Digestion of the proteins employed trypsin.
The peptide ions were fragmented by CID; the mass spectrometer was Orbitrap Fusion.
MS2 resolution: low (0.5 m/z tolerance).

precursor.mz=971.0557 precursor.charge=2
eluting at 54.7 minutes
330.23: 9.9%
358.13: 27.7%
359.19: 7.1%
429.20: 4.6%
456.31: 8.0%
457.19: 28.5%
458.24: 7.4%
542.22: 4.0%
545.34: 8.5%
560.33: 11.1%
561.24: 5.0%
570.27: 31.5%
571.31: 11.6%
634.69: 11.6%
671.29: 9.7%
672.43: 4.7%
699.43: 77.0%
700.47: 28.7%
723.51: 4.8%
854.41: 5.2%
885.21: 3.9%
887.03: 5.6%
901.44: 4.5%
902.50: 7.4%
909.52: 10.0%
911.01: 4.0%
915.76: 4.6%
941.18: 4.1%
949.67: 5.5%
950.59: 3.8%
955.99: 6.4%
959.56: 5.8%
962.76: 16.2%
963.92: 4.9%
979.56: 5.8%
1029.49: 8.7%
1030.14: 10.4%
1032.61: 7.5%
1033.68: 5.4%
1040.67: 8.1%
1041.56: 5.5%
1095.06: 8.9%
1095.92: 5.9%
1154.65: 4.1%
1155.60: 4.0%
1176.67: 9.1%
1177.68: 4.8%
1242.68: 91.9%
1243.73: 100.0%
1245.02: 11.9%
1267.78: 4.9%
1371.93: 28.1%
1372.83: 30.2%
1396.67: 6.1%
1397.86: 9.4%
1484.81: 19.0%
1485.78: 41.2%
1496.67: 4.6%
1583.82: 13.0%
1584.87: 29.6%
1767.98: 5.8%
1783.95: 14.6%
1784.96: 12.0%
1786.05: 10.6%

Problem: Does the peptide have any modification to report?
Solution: Yes, it carries a TMT 6/10/11-plex tag on the N-terminus.

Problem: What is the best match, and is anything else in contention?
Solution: [+229.1629]-QVLEPLMNLEVTVAR (99%)

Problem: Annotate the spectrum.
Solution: 330.23 -> a1, 358.13 -> b1, 359.19 -> b1+i, 457.19 -> b2, 458.24 -> b2+i, 542.22 -> a3, 545.34 -> y5, 570.27 -> b3, 571.31 -> b3+i, 671.29 -> a4, 699.43 -> b4, 700.47 -> b4+i, 901.44 -> y8, 909.52 -> b6, 1032.61 -> y9, 1033.68 -> y9+i, 1040.67 -> b7, 1041.56 -> b7+i, 1154.65 -> b8, 1242.68 -> y11, 1267.78 -> b9, 1396.67 -> b10, 1484.81 -> y13, 1583.82 -> y14